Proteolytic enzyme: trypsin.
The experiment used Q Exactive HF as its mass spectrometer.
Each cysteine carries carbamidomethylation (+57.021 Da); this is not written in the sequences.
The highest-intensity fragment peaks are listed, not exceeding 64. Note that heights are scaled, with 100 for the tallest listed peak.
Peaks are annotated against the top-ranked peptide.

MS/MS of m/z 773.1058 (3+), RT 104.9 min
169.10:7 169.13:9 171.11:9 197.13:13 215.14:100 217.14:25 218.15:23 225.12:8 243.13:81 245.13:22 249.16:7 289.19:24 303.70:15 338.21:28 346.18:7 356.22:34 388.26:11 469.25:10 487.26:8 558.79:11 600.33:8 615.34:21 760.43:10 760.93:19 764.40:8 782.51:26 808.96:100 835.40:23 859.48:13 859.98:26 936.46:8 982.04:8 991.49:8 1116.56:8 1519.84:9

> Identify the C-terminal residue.
K = lysine.

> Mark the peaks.
218.15,y2
289.19,y3
388.26,y4
782.51,y8
1519.84,y14
760.43,y14^2
808.96,y15^2
859.48,y16^2
243.13,b2
356.22,b3
487.26,b4
600.33,b5
225.12,b2-H2O
338.21,b3-H2O
469.25,b4-H2O
215.14,a2
169.10,int(PA)
169.13,int(VP-CO)
171.11,int(VA)
197.13,int(VP)
217.14,int(IM-CO)
245.13,int(IM)
859.98,y16^2 isotope

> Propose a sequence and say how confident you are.
1. EIIMITPPQEHFVPAILVAAK [0.99]

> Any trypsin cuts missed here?
No, none.